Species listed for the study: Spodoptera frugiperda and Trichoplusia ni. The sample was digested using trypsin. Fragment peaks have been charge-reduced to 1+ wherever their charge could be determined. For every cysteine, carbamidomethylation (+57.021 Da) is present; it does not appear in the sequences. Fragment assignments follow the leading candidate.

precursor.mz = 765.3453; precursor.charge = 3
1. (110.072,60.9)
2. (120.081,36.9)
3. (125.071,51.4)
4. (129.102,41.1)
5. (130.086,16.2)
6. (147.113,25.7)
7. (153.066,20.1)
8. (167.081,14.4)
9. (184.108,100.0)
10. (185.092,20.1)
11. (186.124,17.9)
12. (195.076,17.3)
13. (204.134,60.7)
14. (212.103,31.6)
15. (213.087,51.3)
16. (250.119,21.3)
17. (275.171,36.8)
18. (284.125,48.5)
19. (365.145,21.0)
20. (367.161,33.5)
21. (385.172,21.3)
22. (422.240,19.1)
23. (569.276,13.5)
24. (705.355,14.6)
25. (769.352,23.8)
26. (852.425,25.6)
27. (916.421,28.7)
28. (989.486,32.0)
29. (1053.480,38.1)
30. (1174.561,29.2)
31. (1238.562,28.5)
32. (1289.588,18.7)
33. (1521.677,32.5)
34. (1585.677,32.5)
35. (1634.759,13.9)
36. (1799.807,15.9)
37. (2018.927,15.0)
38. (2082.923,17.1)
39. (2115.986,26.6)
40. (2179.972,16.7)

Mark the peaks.
y1 (147.113) | y2 (204.134) | y3 (275.171) | y4 (422.240) | y5 (569.276) | y7 (769.352) | y8 (916.421) | y9 (1053.480) | y11 (1238.562) | y14 (1585.677) | y16 (1799.807) | y19 (2082.923) | y20 (2179.972) | b2 (212.103) | y1-H2O (129.102) | y1-NH3 (130.086) | y2-H2O (186.124) | y7-CH4SO (705.355) | y8-CH4SO (852.425) | y9-CH4SO (989.486) | y11-CH4SO (1174.561) | y12-CH4SO (1289.588) | y14-CH4SO (1521.677) | y15-CH4SO (1634.759) | y19-CH4SO (2018.927) | y20-CH4SO (2115.986) | b2-NH3 (195.076) | a2 (184.108) | int PD-CO (185.092) | int PD (213.087) | int PDA (284.125) | int PDAT (385.172) | imm H (110.072) | imm F (120.081)

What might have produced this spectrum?
NPPDATLTMDGQHFAEM[Oxidation]FAGK, 99%

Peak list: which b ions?
b2.

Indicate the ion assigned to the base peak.
The identity of the m/z 184.108 peak is a2: the first 2 residues (NP), charge 1+, minus CO.

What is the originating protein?
Hydroxysteroid dehydrogenase-like protein 2 (LOC118264668, A0A2H1V6V2, Spodoptera frugiperda), residues 371 to 391.